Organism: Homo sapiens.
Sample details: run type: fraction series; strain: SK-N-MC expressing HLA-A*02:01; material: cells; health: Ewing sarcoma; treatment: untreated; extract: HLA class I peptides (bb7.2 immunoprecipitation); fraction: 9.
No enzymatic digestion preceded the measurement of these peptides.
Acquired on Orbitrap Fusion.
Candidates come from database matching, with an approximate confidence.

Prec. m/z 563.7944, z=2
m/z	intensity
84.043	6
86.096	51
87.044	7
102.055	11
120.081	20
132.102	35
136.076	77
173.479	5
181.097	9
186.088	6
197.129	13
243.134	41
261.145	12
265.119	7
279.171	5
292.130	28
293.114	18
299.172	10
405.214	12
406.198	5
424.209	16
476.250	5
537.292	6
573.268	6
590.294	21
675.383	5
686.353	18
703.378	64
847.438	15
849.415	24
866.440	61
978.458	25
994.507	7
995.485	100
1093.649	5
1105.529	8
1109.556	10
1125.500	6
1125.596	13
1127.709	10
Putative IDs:
1. YQIANIYEL | 0.99
Chemical formula: C53H79N11O16
Precursor error: +3.2 ppm
Explained intensity: 84%
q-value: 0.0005
Species: Homo sapiens
Precursor neutral mass: 1125.574 Da
Residues the ladder does not order: Y1-Q2
What each peak is: 995.485 -> b8, 136.076 -> immonium Y, 703.378 -> b6, 866.440 -> b7, 86.096 -> immonium L/I, 243.134 -> y2-18, 132.102 -> y1, 292.130 -> b2, 978.458 -> b8-17, 849.415 -> b7-17, 590.294 -> b5, 293.114 -> internal YE, 686.353 -> b6-17, 424.209 -> y3, 405.214 -> b3, 261.145 -> y2, 102.055 -> immonium E, 299.172 -> internal IAN, 265.119 -> internal YE-28, 573.268 -> b5-17, 537.292 -> y4, 84.043 -> immonium E-18, 186.088 -> internal AN, 476.250 -> b4, 406.198 -> y3-18, 675.383 -> a6